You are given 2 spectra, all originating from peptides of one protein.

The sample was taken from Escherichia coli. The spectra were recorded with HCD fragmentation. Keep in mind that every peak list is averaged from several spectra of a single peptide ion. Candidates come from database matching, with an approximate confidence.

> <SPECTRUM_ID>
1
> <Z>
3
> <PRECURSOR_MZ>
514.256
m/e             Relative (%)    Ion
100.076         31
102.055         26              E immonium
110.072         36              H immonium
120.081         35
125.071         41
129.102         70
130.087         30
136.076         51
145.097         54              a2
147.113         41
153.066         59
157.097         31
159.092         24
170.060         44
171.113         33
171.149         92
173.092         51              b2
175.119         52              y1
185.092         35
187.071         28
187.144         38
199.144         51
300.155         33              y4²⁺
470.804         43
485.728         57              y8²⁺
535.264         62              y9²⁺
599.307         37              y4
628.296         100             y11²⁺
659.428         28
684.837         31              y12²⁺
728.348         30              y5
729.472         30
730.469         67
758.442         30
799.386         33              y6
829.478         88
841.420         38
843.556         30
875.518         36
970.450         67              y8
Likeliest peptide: ATLGEVGNAEHM[Carbamyl]LR - confident, 99%

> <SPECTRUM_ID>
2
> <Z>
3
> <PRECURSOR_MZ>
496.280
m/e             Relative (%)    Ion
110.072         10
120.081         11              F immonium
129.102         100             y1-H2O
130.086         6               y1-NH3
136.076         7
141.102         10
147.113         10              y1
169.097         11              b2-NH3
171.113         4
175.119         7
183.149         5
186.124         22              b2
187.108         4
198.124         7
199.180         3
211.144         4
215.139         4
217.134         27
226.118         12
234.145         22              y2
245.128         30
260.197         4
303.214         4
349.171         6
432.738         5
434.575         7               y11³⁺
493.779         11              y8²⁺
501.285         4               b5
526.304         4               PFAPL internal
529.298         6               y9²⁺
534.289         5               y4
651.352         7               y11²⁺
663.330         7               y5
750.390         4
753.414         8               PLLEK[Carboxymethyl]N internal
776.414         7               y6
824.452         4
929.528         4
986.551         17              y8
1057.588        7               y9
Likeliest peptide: GKPFAPLLEK[Carboxymethyl]NSK - confident, 99%

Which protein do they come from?
Large ribosomal subunit protein uL2 (rplB, P60422).

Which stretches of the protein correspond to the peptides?
GKPFAPLLEKNSK (27-39), ATLGEVGNAEHMLR (190-203).

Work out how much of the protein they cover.
Sequence coverage: 27/273 residues, 10%.